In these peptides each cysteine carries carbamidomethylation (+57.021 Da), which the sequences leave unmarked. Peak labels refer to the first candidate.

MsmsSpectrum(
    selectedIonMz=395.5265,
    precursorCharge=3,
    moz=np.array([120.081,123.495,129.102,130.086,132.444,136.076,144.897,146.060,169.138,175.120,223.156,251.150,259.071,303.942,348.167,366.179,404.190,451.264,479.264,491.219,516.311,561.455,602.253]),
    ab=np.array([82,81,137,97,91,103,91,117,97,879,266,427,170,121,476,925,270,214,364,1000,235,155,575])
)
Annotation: 175.120 y1, 223.156 a2, 251.150 b2, 348.167 b3-H2O, 366.179 b3, 404.190 y3, 479.264 b4, 491.219 y4, 602.253 y5-NH3
Match: HLDISQSNDR, probability 99%
PTMs: none; Mass error: -0.4 ppm; Explained intensity: 74%; Protein match: Protein zer-1 homolog (LOC113496123, A0A7E5VSB4); Species: Trichoplusia ni; Neutral mass: 1183.558 Da

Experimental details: Species listed for the study: Spodoptera frugiperda and Trichoplusia ni. Conditions of this sample: strain: High Five; material: cells; extract: tryptic peptides, high pH reversed-phase prefractionated; method: MaxQuant Andromeda peak list, HCD FTMS. Proteolysis was carried out with trypsin. Fragment peaks have been charge-reduced to 1+ wherever their charge could be determined.